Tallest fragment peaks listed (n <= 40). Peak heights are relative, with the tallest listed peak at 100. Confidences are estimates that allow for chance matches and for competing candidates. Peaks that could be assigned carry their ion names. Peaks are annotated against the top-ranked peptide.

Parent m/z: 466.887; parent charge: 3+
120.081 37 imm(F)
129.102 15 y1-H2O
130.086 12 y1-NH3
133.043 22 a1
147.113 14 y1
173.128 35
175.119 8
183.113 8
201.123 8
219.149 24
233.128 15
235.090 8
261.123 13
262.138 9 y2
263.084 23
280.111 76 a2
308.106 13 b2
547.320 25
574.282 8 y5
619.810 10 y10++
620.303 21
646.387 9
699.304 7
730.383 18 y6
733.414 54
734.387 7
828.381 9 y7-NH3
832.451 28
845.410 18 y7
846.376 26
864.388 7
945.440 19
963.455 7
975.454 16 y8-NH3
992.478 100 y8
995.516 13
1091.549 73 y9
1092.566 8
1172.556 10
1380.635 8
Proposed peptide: C(cam)FVFDRPTNDK
Est. probability: 99%
Molecular formula: C61H91N17O19S
Explained intensity: 54%
Cleavages seen: 8 of 10
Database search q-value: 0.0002
Residues whose order the peaks leave open: P7-N9

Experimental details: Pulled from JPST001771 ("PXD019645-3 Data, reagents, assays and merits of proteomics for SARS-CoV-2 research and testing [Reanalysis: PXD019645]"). Recorded for this sample: material: cells. Proteolysis: trypsin. The mass spectrometer used for acquisition was Orbitrap Fusion Lumos.